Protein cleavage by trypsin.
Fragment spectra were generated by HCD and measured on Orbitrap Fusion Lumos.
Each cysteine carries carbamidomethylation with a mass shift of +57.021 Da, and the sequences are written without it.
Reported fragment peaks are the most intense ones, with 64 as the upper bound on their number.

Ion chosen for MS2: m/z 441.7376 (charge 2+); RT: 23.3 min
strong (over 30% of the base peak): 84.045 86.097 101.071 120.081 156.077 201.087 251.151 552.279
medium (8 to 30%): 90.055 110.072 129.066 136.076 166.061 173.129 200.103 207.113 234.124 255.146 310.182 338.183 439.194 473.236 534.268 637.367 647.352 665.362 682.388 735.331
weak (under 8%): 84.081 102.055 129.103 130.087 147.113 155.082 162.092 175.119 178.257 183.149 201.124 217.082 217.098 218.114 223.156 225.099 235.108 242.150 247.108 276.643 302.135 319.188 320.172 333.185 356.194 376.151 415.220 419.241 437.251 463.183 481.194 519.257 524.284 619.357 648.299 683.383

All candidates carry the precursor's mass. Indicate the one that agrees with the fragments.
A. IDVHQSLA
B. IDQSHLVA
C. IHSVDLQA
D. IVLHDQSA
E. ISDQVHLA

Selected: C, IHSVDLQA. Matched b and y fragment ions: 1 for A, 1 for B, 9 for C, 1 for D and 2 for E.

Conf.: very high
Assignments: immonium Q-NH3 (84.045) | immonium L/I (86.097) | y(1) (90.055) | immonium Q (101.071) | immonium H (110.072) | y(2)-H2O (200.103) | y(2)-NH3 (201.087) | y(2) (218.114) | a(2) (223.156) | internal-HS (225.099) | internal-LQ (242.150) | b(2) (251.151) | b(5)++ (276.643) | internal-SVD (302.135) | b(3)-H2O (320.172) | b(6)++ (333.185) | b(3) (338.183) | internal-SVDL (415.220) | b(4)-H2O (419.241) | b(4) (437.251) | internal-HSVD (439.194) | a(5) (524.284) | b(5)-H2O (534.268) | b(5) (552.279) | a(6) (637.367) | b(6)-H2O (647.352) | b(6) (665.362)